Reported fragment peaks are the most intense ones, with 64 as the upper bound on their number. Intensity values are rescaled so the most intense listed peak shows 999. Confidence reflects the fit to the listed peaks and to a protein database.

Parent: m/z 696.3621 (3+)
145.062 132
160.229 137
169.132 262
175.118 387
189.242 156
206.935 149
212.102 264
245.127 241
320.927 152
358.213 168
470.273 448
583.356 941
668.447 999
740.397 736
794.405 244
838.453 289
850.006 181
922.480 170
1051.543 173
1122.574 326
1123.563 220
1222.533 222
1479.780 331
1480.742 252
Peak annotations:
| m/z | ion |
|---|---|
| 175.118 | y1 |
| 358.213 | internal PFI |
| 740.397 | y12++ |
| 794.405 | y6 |
| 838.453 | y14++ |
| 1051.543 | y8 |
| 1122.574 | y9 |
| 1479.780 | y12 |
Proposed peptide: APNEPVPFIAEKDLEVYR, probability 90%
Monoisotopic mass: 2086.0735 Da | Error: -4.3 ppm | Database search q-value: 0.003 | Source protein: Dipeptidyl peptidase 3 (ASPBRDRAFT_44409, A0A1L9UIK4) | Order not fixed by the main ion series: A1-E4, P5-V6, P7-I9, E11-K12, D13-Y17

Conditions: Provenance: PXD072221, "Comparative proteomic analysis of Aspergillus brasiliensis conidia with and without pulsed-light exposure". Species sampled: Aspergillus brasiliensis CBS 101740. Proteolytic enzyme: trypsin. Run on Q Exactive HF.